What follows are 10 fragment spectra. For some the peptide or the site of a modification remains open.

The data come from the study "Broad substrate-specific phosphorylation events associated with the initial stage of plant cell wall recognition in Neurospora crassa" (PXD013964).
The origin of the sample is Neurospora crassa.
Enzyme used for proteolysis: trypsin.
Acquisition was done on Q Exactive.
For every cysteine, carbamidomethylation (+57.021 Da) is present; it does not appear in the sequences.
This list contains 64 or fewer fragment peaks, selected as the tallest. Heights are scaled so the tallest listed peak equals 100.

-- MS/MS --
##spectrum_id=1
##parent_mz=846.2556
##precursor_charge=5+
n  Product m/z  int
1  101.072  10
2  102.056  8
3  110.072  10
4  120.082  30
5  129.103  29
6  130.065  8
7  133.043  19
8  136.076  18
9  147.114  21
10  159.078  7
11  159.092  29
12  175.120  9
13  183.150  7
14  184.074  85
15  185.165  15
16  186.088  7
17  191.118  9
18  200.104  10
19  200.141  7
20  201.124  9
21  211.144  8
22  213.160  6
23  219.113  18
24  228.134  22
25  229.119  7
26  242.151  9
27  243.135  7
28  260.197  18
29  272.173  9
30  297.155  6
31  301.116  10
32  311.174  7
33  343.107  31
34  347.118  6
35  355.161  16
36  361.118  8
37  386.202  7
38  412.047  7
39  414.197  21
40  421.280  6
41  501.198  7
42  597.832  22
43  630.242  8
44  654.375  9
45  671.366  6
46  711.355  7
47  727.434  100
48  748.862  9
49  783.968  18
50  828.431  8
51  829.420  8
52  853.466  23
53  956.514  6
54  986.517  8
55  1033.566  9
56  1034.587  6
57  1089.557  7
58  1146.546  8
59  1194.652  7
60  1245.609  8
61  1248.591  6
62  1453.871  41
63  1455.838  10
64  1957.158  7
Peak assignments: 727.434 -> y13 2+; 1453.871 -> y13; 343.107 -> b3-H2O; 129.103 -> y1-H2O; 159.092 -> immonium W; 147.114 -> y1; 414.197 -> int(IDAN); 133.043 -> immonium C(cam); 783.968 -> y14 2+; 260.197 -> y2; 301.116 -> int(DAN); 101.072 -> immonium Q; 110.072 -> immonium H; 1033.566 -> y9; 630.242 -> b5-H2O; 102.056 -> a1; 361.118 -> b3; 421.280 -> int(IIPP)
Call: EACWTISNITAGNSAQIQSVIDANIIPPLIHLLSHADLK via the M+3 peak - 45%; alternatively none of these - 55%

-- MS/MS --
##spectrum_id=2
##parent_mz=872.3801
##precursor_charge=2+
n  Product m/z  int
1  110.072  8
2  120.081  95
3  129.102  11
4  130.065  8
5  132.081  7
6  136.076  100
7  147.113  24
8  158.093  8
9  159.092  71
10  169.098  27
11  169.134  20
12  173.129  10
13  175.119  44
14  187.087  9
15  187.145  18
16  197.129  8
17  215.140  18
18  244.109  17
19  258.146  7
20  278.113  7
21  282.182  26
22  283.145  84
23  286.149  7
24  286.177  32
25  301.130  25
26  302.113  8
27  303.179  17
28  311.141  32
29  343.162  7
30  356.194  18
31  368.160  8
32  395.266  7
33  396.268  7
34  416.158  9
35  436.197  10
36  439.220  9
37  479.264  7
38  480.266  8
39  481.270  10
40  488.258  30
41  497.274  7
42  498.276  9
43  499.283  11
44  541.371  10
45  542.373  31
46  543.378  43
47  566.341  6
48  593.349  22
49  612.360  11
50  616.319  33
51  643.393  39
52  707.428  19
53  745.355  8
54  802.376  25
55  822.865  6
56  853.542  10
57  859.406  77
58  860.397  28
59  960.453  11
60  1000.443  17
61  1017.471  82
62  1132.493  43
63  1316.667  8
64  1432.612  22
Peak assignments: 136.076 -> immonium Y; 120.081 -> immonium F; 283.145 -> a2; 1017.471 -> y10; 859.406 -> y8; 159.092 -> immonium W; 175.119 -> y1; 1132.493 -> y11; 616.319 -> y5; 311.141 -> b2; 488.258 -> y4; 802.376 -> y7; 301.130 -> int(GGW); 1432.612 -> y14; 244.109 -> int(GW); 1000.443 -> y10-NH3; 303.179 -> y2; 960.453 -> y9; 416.158 -> int(GGWD); 368.160 -> b3; 745.355 -> y6; 302.113 -> int(WD); 158.093 -> y1-NH3; 278.113 -> int(YGG); 286.149 -> y2-NH3
Call: FYGGWDGTGGEQGQQR via the M+1 peak - 99%

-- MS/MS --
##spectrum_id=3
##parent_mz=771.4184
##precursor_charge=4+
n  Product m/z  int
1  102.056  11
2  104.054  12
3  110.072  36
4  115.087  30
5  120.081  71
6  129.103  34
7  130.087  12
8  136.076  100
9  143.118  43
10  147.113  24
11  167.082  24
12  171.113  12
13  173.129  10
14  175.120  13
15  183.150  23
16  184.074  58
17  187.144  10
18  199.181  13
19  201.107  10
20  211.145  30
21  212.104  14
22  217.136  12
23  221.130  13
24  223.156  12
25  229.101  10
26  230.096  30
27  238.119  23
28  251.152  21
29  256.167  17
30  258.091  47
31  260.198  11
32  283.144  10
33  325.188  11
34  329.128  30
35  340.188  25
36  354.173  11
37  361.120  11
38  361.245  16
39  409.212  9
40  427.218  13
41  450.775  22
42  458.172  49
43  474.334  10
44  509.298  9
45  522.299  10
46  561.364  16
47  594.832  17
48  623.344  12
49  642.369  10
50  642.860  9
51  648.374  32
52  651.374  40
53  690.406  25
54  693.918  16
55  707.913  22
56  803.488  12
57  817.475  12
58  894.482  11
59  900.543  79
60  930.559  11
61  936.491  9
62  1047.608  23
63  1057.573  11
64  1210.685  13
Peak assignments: 136.076 -> immonium Y; 900.543 -> y8; 120.081 -> immonium F; 458.172 -> int(PCAE); 258.091 -> int(PC); 143.118 -> int(LG-CO); 651.374 -> b13 2+; 110.072 -> immonium H; 129.103 -> y1-H2O; 211.145 -> int(LP); 329.128 -> int(PCA); 230.096 -> int(PC-CO); 340.188 -> int(PIE); 690.406 -> y6; 147.113 -> y1; 183.150 -> int(LP-CO); 1047.608 -> y9; 707.913 -> b14 2+; 450.775 -> y8 2+; 251.152 -> b2; 561.364 -> y5; 361.245 -> y3; 212.104 -> int(NP); 1210.685 -> y10; 427.218 -> int(PIES); 171.113 -> int(LG); 803.488 -> y7; 223.156 -> a2; 130.087 -> y1-NH3; 817.475 -> b7; 260.198 -> y2; 361.120 -> int(CAE); 102.056 -> immonium E; 325.188 -> int(PNI); 930.559 -> b8; 474.334 -> y4; 642.369 -> b13-H2O 2+; 642.860 -> b13-NH3 2+; 936.491 -> b18 2+; 509.298 -> b9 2+
Call: HLKNPNIISLGGGLPCAEYFPIESITLK via the M+1 peak - 99%

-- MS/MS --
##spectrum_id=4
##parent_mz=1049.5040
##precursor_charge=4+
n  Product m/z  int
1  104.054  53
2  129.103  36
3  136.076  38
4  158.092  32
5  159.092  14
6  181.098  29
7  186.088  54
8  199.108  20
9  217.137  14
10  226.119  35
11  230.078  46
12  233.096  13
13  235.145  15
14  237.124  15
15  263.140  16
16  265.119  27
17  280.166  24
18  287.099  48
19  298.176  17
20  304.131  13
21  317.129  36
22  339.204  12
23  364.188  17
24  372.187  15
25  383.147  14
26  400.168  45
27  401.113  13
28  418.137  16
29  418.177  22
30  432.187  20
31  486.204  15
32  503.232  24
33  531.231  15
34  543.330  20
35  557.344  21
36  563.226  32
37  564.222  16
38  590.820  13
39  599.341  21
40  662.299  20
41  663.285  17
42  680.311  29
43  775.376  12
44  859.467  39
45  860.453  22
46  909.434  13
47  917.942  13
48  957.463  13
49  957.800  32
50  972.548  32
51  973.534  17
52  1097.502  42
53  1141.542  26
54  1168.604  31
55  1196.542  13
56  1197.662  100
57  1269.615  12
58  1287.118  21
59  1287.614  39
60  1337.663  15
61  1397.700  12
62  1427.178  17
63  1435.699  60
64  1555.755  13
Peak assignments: 1435.699 -> y25 2+; 186.088 -> b2; 104.054 -> immonium M; 287.099 -> int(NDG); 230.078 -> int(ND); 400.168 -> b4-H2O; 1287.614 -> b35 3+; 136.076 -> immonium Y; 317.129 -> b3; 129.103 -> y1-H2O; 957.800 -> y25 3+ 13C; 158.092 -> a2; 563.226 -> b5-H2O; 1168.604 -> y9; 680.311 -> b6; 181.098 -> int(PT-H2O); 265.119 -> int(TY); 1141.542 -> y20 2+; 280.166 -> int(PTV-H2O); 418.177 -> b4; 1287.118 -> y22 2+; 662.299 -> b6-H2O; 199.108 -> int(PT); 543.330 -> y4; 364.188 -> int(TYV); 663.285 -> b6-NH3; 298.176 -> int(PTV); 263.140 -> int(YV); 564.222 -> b5-NH3; 235.145 -> int(YV-CO); 237.124 -> int(TY-CO); 159.092 -> immonium W; 957.463 -> y25 3+; 233.096 -> int(MT); 304.131 -> int(AMT); 775.376 -> b7-H2O
Call: NAMTYVIMNDGIPTVYQGQEQHFTGGATPENREPLWK via the M+2 peak - 55%; alternatively NAMTYVIMN[Deamidated]DGIPTVYQGQEQHFTGGATPENREPLWK via the M+1 peak - 35%

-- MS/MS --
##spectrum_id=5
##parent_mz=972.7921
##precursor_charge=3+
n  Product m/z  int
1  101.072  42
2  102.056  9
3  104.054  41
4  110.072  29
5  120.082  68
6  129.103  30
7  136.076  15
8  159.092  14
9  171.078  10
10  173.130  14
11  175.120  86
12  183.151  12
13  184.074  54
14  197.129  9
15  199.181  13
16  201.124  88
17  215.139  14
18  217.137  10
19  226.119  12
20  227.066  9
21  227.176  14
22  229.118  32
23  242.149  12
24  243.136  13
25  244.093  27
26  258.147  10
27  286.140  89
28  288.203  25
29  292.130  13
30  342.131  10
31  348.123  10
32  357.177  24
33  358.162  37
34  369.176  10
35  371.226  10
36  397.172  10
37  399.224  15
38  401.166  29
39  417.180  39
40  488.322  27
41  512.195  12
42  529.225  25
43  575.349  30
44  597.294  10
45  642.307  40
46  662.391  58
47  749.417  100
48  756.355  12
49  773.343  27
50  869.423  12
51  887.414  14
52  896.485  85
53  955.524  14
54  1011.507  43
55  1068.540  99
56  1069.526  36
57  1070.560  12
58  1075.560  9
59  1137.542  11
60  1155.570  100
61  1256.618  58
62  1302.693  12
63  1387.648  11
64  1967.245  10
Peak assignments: 1155.570 -> y11; 749.417 -> y7; 1068.540 -> y10; 286.140 -> int(DGL); 201.124 -> a2; 175.120 -> y1; 896.485 -> y8; 120.082 -> immonium F; 1256.618 -> y12; 662.391 -> y6; 1011.507 -> y9; 101.072 -> immonium Q; 104.054 -> immonium M; 642.307 -> b6; 417.180 -> int(DGLM); 358.162 -> int(LED); 229.118 -> b2; 575.349 -> y5; 773.343 -> b7; 488.322 -> y4; 244.093 -> int(QD); 288.203 -> y2; 529.225 -> b5; 357.177 -> b3; 399.224 -> int(LGDI); 215.139 -> int(LE-CO); 227.176 -> int(IL); 199.181 -> int(IL-CO); 243.136 -> int(LE); 869.423 -> b8-NH3; 512.195 -> b5-NH3; 242.149 -> int(LQ); 1387.648 -> y13; 1137.542 -> y21 2+; 348.123 -> int(DMT); 102.056 -> immonium E
Call: DLQDGLMLGDILEDMTSGDFSSSSLIR via the M+1 peak - 99%

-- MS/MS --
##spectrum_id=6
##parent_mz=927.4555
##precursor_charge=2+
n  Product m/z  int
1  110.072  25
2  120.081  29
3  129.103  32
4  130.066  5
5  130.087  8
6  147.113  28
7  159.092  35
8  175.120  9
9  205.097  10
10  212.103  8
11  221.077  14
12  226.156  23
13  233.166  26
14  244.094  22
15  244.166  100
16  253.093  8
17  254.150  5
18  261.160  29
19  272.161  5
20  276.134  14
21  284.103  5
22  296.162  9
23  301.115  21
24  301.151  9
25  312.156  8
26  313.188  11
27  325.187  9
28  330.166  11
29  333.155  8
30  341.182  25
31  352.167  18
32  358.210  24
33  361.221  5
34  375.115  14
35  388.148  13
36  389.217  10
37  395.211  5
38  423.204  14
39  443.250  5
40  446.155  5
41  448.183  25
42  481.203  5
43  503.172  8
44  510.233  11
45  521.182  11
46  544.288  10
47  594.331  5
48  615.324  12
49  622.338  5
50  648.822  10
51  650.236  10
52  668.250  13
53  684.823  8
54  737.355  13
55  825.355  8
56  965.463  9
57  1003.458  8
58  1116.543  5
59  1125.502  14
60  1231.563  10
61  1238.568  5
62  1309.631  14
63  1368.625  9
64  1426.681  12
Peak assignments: 244.166 -> y2; 159.092 -> immonium W; 129.103 -> y1-H2O; 147.113 -> y1; 110.072 -> immonium H; 341.182 -> y3-NH3; 358.210 -> y3; 226.156 -> y2-H2O; 1125.502 -> b11; 1309.631 -> b13; 737.355 -> b8; 615.324 -> y5; 1231.563 -> y10; 544.288 -> y4; 965.463 -> b10; 1368.625 -> y11; 301.151 -> int(GTAA); 325.187 -> b4-H2O; 212.103 -> int(NP); 253.093 -> int(HD); 130.087 -> y1-NH3; 684.823 -> y11 2+; 1003.458 -> y8; 272.161 -> b3; 622.338 -> b7; 1238.568 -> b12; 254.150 -> b3-H2O; 481.203 -> int(HDID); 1116.543 -> y9
Call: LGTAAAHDIDCLAWNPK via the M+1 peak - 99%

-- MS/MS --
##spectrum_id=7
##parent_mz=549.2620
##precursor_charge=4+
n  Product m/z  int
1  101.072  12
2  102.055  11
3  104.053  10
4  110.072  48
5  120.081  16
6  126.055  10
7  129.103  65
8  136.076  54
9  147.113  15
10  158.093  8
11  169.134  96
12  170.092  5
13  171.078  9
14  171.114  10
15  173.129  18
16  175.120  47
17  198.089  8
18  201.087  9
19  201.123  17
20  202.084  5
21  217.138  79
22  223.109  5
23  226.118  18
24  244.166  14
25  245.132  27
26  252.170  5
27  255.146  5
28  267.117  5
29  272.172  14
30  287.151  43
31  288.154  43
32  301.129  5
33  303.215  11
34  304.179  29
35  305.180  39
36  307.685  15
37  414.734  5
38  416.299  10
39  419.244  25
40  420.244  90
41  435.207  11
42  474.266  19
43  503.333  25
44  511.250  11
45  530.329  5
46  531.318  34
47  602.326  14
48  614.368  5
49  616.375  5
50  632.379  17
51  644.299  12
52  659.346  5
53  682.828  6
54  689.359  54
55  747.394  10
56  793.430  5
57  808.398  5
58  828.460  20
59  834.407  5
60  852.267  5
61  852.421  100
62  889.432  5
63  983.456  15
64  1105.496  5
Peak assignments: 136.076 -> immonium Y; 110.072 -> immonium H; 175.120 -> y1; 503.333 -> y4; 632.379 -> y5; 307.685 -> y5-H2O 2+; 101.072 -> a1; 303.215 -> y2; 102.055 -> immonium E; 511.250 -> b5-H2O; 104.053 -> immonium M; 747.394 -> y6; 416.299 -> y3; 158.093 -> y1-NH3; 198.089 -> b2-H2O; 682.828 -> y11 2+; 252.170 -> y4 2+; 614.368 -> y5-H2O
Call: QSLAEYHKMDENDESLKR via the M+1 peak - 90%

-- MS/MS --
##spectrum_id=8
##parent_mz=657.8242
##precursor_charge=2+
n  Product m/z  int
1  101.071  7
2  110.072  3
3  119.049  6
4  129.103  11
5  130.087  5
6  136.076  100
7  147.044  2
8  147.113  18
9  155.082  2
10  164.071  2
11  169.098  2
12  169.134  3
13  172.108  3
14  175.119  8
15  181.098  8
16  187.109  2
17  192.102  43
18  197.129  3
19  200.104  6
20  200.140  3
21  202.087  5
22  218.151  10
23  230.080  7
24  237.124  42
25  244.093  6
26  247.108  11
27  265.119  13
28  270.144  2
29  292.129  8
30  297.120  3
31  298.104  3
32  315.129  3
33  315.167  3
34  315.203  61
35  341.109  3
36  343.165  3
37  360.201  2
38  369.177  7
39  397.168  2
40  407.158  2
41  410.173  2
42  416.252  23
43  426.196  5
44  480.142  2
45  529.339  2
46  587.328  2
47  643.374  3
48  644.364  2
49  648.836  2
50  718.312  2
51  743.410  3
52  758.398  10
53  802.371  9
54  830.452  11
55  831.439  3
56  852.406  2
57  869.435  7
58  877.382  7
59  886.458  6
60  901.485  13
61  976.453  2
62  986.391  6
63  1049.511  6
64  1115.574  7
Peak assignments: 136.076 -> immonium Y; 315.203 -> y3; 237.124 -> a2; 416.252 -> y4; 147.113 -> y1; 265.119 -> b2; 247.108 -> b2-H2O; 129.103 -> y1-H2O; 758.398 -> y7; 218.151 -> y2; 292.129 -> int(YQ); 869.435 -> y8-NH3; 101.071 -> immonium Q; 1049.511 -> y9; 886.458 -> y8; 244.093 -> int(QD); 130.087 -> y1-NH3; 643.374 -> y6; 200.140 -> y2-H2O; 270.144 -> int(TPA); 407.158 -> int(YQD); 169.098 -> int(PA); 410.173 -> b3-H2O; 529.339 -> y5
Call: YTYQDNITPAK via the M+1 peak - 99%

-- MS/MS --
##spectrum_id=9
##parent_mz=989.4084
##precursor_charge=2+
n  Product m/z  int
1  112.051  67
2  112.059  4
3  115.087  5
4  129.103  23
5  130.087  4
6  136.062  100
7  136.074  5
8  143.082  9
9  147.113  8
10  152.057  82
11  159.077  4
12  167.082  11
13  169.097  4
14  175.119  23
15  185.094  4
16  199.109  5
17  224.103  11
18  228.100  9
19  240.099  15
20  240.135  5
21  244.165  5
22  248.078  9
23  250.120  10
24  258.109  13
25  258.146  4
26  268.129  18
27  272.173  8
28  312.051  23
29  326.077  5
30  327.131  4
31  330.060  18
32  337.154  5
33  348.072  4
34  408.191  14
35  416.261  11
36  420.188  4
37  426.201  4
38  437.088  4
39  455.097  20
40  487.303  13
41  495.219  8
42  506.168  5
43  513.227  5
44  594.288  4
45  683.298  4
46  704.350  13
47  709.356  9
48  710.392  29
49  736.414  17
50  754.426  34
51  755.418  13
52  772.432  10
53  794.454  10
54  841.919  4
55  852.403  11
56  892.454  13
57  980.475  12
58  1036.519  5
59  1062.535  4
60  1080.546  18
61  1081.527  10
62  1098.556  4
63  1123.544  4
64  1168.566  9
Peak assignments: 754.426 -> y8-H2O; 175.119 -> y1; 1080.546 -> y11-H2O; 487.303 -> y5; 416.261 -> y4; 1081.527 -> y11-NH3; 772.432 -> y8; 228.100 -> b3-H3PO4; 506.168 -> b5-H2O; 513.227 -> b6-H3PO4; 326.077 -> b3; 159.077 -> b2; 426.201 -> b5-H3PO4; 1098.556 -> y11
Call: TGS[Phospho]PTSTS[Phospho]PNDPTSAGAIR via the M+1 peak - 40%; alternatively TGS[Phospho]PTST[Phospho]SPNDPTSAGAIR via the M+1 peak - 25%; alternatively TGS[Phospho]PTSTSPNDPTS[Phospho]AGAIR via the M+1 peak - 15%; alternatively TGS[Phospho]PTSTSPNDPT[Phospho]SAGAIR via the M+1 peak - 5%; alternatively none of these - 15%

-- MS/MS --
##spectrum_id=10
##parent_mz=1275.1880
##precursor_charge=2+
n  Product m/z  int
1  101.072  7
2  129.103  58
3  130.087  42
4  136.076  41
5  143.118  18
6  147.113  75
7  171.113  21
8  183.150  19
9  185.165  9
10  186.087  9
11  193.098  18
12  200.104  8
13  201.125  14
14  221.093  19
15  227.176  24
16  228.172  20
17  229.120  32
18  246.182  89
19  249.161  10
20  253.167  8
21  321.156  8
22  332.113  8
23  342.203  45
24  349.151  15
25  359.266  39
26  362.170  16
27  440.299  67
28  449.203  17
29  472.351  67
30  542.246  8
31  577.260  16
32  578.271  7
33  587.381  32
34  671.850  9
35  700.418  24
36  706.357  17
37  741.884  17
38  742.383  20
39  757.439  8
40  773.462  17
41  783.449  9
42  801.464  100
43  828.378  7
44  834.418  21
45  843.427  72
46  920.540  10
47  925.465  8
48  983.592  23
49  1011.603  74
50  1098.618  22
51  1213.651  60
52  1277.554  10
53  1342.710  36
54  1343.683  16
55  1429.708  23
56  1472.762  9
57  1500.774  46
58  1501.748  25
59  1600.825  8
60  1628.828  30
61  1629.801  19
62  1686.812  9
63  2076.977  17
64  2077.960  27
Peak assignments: 801.464 -> b7; 246.182 -> y2; 147.113 -> y1; 1011.603 -> b9; 843.427 -> b16 2+; 440.299 -> b4; 472.351 -> y4; 1213.651 -> b11; 129.103 -> y1-H2O; 1500.774 -> b14; 342.203 -> int(IDL); 130.087 -> y1-NH3; 136.076 -> immonium Y; 359.266 -> y3; 1342.710 -> b12; 587.381 -> y5; 229.120 -> int(ID); 1628.828 -> b15; 700.418 -> b6; 227.176 -> int(LL); 1098.618 -> b10; 171.113 -> b2; 834.418 -> b16-H2O 2+; 742.383 -> b14-NH3 2+; 228.172 -> y2-H2O; 221.093 -> int(GY); 193.098 -> int(GY-CO); 143.118 -> a2; 706.357 -> b13-H2O 2+; 741.884 -> b14-H2O 2+; 449.203 -> int(GYID); 362.170 -> int(PYT); 349.151 -> int(QGY); 201.125 -> int(IS); 920.540 -> y8; 186.087 -> int(QG); 783.449 -> b7-H2O; 671.850 -> b12 2+; 200.104 -> int(AQ); 542.246 -> int(PISDE); 101.072 -> immonium Q
Call: AVLRPYTPISDESAQGYIDLLVK via the M+1 peak - 99%